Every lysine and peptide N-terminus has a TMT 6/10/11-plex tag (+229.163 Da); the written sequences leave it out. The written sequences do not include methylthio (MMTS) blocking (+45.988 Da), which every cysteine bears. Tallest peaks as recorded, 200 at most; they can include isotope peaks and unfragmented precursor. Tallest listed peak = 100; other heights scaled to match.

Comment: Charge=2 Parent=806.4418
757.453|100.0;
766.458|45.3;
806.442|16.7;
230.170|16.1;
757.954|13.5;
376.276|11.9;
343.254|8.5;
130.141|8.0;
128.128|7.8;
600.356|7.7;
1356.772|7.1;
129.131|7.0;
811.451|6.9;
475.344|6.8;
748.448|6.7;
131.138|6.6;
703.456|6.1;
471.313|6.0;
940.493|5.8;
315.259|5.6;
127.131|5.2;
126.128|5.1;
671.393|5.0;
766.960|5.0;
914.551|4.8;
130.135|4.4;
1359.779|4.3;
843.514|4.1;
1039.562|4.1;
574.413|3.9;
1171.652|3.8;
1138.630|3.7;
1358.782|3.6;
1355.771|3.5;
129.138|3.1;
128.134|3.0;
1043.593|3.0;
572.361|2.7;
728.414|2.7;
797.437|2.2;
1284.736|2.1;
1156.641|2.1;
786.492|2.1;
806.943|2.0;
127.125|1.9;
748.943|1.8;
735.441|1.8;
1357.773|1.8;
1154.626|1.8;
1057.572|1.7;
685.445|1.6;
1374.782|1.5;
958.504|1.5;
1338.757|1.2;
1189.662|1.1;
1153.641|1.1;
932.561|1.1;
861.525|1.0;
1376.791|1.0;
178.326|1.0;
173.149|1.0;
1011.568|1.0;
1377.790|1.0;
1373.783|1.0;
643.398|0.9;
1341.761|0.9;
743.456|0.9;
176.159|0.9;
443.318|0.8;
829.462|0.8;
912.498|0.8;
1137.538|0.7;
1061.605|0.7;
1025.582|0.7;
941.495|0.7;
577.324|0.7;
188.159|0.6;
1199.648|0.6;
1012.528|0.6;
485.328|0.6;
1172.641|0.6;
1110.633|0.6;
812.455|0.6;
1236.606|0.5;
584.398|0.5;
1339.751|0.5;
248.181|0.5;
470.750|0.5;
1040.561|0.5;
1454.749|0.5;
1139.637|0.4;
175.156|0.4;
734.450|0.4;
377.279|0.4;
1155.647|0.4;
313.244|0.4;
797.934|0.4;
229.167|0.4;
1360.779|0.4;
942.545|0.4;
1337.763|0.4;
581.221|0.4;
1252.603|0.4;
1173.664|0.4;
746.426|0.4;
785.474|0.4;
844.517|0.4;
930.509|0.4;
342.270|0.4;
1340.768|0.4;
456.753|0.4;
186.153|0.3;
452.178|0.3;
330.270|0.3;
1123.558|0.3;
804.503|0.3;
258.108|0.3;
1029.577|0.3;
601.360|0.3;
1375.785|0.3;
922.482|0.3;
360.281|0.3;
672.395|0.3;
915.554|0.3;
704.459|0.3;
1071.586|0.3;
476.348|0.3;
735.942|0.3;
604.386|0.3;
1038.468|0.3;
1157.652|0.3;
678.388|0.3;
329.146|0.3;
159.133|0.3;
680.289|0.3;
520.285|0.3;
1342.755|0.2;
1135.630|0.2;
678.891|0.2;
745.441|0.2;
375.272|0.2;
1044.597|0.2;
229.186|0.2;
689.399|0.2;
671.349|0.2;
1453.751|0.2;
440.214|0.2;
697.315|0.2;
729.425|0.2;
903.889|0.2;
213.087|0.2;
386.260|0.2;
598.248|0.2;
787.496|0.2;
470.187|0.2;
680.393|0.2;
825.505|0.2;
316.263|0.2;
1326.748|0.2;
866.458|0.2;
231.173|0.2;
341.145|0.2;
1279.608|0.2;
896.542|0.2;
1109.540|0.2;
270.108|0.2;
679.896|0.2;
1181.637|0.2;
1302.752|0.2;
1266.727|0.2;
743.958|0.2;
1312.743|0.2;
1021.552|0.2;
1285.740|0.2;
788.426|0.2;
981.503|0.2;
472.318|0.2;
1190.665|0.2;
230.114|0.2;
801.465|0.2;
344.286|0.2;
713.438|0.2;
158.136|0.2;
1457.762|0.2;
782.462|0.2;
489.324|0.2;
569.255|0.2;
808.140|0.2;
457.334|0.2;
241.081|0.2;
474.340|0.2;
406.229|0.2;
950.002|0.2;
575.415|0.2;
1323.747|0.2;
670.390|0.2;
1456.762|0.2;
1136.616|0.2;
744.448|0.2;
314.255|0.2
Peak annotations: y1 (376.276); y2 (475.344); y3 (574.413); y4 (703.456); y7 (1012.528); b1 (343.254); b2 (471.313); b3 (600.356); b4 (671.393); b5 (728.414); b7 (1038.468); b8 (1137.538); b9 (1236.606); y2-H2O (457.334); y4-H2O (685.445); y5-H3PO4 (786.492); y5-H2O (866.458); y6-H3PO4 (843.514); y7-H3PO4 (914.551); y8-H3PO4 (1043.593); y8-H2O (1123.558); y9-H3PO4 (1171.652); y9-NH3 (1252.603); b6-H3PO4 (811.451); b7-H3PO4 (940.493); b8-H3PO4 (1039.562); b9-H3PO4 (1138.630); a1 (315.259); a2 (443.318); a3 (572.361); a4 (643.398); a8 (1109.540); precursor-H3PO4²⁺ (757.453); precursor-H2O²⁺ (797.437); precursor²⁺ (806.442); int QE-CO (230.114); int QE (258.108); int QEA (329.146); whole tag (230.170); tag reporter (126.128); tag reporter (127.125); tag reporter (127.131); tag reporter (128.128); tag reporter (128.134); tag reporter (129.131); tag reporter (129.138); tag reporter (130.135); tag reporter (130.141); tag reporter (131.138); whole tag 13C (231.173); a1 13C (316.263); y1 13C (377.279); b2 13C (472.318); y2 13C (476.348); y3 13C (575.415); b3 13C (601.360); b4 13C (672.395); y4 13C (704.459); precursor-H3PO4²⁺ 13C (757.954); y5-H3PO4 13C (787.496); precursor-H2O²⁺ 13C (797.934); precursor²⁺ 13C (806.943); b6-H3PO4 13C (812.455); y6-H3PO4 13C (844.517); y7-H3PO4 13C (915.554); b7-H3PO4 13C (941.495); b8-H3PO4 13C (1040.561); y8-H3PO4 13C (1044.597); b9-H3PO4 13C (1139.637)
ID: IQEAGT(ph)EVVK
ID confidence: 99%
Matched intensity: 70%
Bond coverage: 9 of 9
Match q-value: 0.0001
Source protein: Malate dehydrogenase, mitochondrial (Mdh2, P08249)
Taxon: Mus musculus
Neutral mass: 1610.869 Da

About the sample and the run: Origin (species): Mus musculus. Protease: trypsin. Instrument used: Orbitrap Fusion Lumos.